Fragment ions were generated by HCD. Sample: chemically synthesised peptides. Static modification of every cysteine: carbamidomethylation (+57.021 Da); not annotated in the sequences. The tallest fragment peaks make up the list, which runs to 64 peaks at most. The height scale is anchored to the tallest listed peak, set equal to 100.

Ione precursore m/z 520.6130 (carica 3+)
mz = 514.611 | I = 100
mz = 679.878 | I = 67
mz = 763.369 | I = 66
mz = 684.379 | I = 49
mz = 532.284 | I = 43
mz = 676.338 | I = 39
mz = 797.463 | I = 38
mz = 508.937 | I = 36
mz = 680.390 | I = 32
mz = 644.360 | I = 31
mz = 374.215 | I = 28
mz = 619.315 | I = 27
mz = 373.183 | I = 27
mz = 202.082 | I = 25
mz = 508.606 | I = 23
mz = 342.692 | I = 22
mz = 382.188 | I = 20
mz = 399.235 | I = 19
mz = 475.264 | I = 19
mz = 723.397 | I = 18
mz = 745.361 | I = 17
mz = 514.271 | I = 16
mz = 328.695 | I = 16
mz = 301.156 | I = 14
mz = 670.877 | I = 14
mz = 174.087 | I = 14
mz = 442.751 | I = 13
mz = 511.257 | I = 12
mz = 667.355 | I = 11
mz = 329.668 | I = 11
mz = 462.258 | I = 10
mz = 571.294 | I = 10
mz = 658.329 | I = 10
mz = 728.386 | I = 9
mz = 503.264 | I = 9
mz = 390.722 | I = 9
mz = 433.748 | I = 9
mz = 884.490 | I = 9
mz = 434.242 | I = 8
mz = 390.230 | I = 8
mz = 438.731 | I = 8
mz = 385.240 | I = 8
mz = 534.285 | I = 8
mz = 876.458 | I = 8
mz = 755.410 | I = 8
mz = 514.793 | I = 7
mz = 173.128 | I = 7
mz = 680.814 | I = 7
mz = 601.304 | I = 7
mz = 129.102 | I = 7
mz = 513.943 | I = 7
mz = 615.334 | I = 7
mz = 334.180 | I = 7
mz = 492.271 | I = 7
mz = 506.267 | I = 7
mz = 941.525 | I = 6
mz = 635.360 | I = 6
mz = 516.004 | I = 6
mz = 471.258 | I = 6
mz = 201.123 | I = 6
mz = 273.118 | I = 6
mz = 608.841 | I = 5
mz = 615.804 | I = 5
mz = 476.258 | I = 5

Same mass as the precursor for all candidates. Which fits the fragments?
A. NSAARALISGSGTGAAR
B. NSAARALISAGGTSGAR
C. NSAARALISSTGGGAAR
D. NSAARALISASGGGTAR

A; NSAARALISGSGTGAAR. Count of matched b and y ions: 24 for A, 18 for B, 19 for C and 18 for D.

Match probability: 99%
Assignments: 514.611: prec-H2O+++, 679.878: y15++, 763.369: y9, 684.379: b7, 532.284: y6, 676.338: y8, 797.463: b8, 644.360: y14++, 374.215: y4, 619.315: y7, 373.183: y9-H2O++, 202.082: b2, 342.692: b7++, 382.188: y9++, 399.235: b8++, 475.264: y5, 723.397: y16++, 745.361: y9-H2O, 514.271: y6-H2O, 301.156: y7-H2O++, 670.877: y15-H2O++, 174.087: a2, 442.751: b9++, 667.355: b7-NH3, 329.668: y8-H2O++, 462.258: b10-H2O++, 571.294: b6, 658.329: y8-H2O, 390.722: b8-NH3++, 433.748: b9-H2O++, 884.490: b9, 434.242: b9-NH3++, 390.230: b8-H2O++, 438.731: y10++, 534.285: b12-H2O++, 876.458: y10, 173.128: IS-CO internal, 601.304: y7-H2O, 334.180: b7-NH3++, 506.267: b11-NH3++, 941.525: b10, 635.360: y14-H2O++, 471.258: b10++, 201.123: IS internal, 273.118: b3, 608.841: y13++